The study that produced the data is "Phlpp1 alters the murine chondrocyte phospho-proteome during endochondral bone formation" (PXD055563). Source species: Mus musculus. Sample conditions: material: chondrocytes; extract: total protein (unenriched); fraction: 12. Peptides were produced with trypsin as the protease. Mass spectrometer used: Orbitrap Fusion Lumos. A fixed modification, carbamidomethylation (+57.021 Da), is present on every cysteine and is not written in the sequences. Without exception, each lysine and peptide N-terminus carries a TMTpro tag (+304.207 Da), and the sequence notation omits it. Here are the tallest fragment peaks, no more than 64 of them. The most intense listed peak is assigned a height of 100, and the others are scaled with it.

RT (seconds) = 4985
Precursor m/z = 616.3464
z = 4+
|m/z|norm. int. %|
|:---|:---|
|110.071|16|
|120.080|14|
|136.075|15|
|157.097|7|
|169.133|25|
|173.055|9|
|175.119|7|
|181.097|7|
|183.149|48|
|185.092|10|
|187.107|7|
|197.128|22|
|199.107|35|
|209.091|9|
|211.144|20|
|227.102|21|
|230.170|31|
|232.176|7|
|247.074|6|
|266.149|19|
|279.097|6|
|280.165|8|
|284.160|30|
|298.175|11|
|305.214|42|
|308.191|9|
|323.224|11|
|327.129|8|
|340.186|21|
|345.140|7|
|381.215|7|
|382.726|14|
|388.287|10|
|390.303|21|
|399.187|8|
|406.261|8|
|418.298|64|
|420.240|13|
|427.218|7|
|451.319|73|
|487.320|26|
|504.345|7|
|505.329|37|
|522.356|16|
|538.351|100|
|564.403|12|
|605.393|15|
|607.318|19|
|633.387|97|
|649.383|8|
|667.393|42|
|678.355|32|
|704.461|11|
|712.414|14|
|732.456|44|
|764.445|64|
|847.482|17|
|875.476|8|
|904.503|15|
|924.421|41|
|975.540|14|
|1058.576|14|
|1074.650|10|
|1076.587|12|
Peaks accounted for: 451.319 [y1] | 538.351 [y2] | 667.393 [y3] | 764.445 [y4] | 382.726 [y4++] | 418.298 [b1] | 505.329 [b2] | 633.387 [b3] | 732.456 [b4] | 847.482 [b5] | 904.503 [b6] | 975.540 [b7] | 1076.587 [b8] | 649.383 [y3-H2O] | 875.476 [y5-H2O] | 487.320 [b2-H2O] | 1058.576 [b8-H2O] | 390.303 [a1] | 605.393 [a3] | 704.461 [a4] | 157.097 [int SP-CO] | 169.133 [int PV-CO] | 173.055 [int N(+0.98)G] | 181.097 [int TP-H2O] | 183.149 [int PI-CO] | 185.092 [int SP] | 187.107 [int VS] | 197.128 [int PV] | 199.107 [int TP] | 209.091 [int EP-H2O] | 211.144 [int PI] | 227.102 [int EP] | 266.149 [int PVS-H2O] | 280.165 [int TPV-H2O] | 284.160 [int PVS] | 298.175 [int TPV] | 340.186 [int PIE] | 345.140 [int N(+0.98)GAT] | 381.215 [int PVSP] | 427.218 [int SPIE] | 305.214 [whole tag]
Candidates, best first:
#1 LSQVN(+0.98)GATPVSPIEPESK (secure, 99%)
PTMs: deamidation on N5 | Intensity explained: 77% | Bond coverage: 12 of 17 | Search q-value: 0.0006 | Residues whose order the peaks leave open: P9-E14